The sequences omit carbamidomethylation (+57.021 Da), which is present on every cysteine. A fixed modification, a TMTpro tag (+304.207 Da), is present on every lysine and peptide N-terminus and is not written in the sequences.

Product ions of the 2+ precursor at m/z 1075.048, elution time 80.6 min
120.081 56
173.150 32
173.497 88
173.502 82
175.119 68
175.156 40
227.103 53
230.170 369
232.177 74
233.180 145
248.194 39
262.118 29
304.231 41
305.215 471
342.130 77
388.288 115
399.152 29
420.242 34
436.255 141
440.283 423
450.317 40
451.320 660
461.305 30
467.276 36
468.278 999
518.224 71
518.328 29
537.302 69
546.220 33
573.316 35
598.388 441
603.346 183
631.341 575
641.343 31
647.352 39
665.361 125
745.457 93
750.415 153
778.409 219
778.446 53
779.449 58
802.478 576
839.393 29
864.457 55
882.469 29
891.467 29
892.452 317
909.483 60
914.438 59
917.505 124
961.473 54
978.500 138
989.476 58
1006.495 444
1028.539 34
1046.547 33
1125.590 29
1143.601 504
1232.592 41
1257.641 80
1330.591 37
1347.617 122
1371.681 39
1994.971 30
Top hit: YYFNNPEDGFFK (confidence 0.99)
Calculated monoisotopic mass: 2148.0813 Da
Backbone bonds with an ion: 11 of 11
Neutral mass: 2148.081 Da
Order not shown by the fragments: none
Peak assignments:
451.320,y1
598.388,y2
745.457,y3
802.478,y4
917.505,y5
1046.547,y6
1143.601,y7
1257.641,y8
1371.681,y9
468.278,b1
631.341,b2
778.409,b3
892.452,b4
1006.495,b5
1232.592,b7
1347.617,b8
1028.539,y6-H2O
1125.590,y7-H2O
989.476,b5-NH3
1330.591,b8-NH3
440.283,a1
603.346,a2
750.415,a3
864.457,a4
978.500,a5
227.103,internal-PE
262.118,internal-FN
342.130,internal-PED
399.152,internal-PEDG
546.220,internal-PEDGF
120.081,F immonium
305.215,tag ion

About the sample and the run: Organism(s): Rattus norvegicus. Experimental condition: material: whole brain. Peptides were produced with trypsin as the protease. Spectra from Orbitrap Fusion, fragmentation method HCD.